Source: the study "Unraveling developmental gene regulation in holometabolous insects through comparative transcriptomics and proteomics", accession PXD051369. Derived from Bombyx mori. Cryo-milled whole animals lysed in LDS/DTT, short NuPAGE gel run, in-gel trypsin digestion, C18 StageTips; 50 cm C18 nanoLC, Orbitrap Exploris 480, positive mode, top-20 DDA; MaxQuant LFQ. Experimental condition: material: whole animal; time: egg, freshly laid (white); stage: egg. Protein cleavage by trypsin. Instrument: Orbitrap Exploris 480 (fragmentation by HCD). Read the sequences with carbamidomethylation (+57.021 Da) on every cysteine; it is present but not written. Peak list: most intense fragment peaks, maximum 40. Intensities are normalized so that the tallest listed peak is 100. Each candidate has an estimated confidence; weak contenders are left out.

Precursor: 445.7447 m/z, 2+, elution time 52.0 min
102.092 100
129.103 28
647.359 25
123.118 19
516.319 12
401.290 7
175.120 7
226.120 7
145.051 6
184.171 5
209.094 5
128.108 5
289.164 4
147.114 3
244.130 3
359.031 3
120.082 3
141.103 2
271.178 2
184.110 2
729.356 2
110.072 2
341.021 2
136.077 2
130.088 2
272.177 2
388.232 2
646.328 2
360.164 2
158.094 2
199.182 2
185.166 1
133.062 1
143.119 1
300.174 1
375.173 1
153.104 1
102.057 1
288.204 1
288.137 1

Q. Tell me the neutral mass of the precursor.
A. That works out to 889.475 Da: (m/z − 1.00728) × 2.

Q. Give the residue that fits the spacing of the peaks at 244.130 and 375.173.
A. The gap comes to 131.043. The residue that fits is methionine (M), residue mass 131.040.

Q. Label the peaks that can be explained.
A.
y1: 175.120
y2: 288.204
y3: 401.290
y4: 516.319
y5: 647.359
y6^2+: 388.232
b2: 244.130
b3: 375.173
y1-NH3: 158.094
y2-NH3: 271.178
b2-H2O: 226.120
internal MDL: 360.164

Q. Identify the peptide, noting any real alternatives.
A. DKMDLLR [almost certain, 99%]

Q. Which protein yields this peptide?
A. Uncharacterized protein (A0A8R2C9S3), residues 529 to 535 (other genes whose proteins hold it: 2).